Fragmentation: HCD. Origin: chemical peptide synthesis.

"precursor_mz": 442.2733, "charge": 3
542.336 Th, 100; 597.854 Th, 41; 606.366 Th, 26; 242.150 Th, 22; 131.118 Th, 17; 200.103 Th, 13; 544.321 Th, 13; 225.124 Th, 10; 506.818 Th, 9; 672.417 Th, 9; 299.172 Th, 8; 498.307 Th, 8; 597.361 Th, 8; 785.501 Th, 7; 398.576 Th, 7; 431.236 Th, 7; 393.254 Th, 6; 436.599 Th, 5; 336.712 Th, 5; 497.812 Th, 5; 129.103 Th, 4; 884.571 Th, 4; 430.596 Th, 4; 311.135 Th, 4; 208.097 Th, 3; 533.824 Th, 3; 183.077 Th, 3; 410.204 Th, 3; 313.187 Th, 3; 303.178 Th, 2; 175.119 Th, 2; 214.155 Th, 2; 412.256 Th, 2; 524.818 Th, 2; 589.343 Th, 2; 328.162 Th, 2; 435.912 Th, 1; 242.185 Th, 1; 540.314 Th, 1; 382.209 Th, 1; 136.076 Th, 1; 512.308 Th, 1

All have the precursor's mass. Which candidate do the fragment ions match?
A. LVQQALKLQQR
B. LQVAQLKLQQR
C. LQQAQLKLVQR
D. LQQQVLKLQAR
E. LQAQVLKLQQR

E (LQAQVLKLQQR). Compare the matched b and y ions: 10 for A, 13 for B, 6 for C, 4 for D and 15 for E.

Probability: 99%
Labelled peaks: 175.12 is y(1), 200.10 is int QA, 214.16 is a(2), 225.12 is b(2)-NH3, 242.15 is b(2), 242.19 is int LK, 299.17 is int AQV, 303.18 is y(2), 313.19 is b(3), 328.16 is int QAQ, 336.71 is y(5)++, 393.25 is y(6)++, 412.26 is int AQVL, 431.24 is y(3), 436.60 is precursor-NH3+++, 498.31 is y(8)-NH3++, 506.82 is y(8)++, 533.82 is y(9)-NH3++, 540.31 is b(5), 542.34 is y(9)++, 544.32 is y(4), 597.85 is y(10)-NH3++, 606.37 is y(10)++, 672.42 is y(5), 785.50 is y(6), 884.57 is y(7)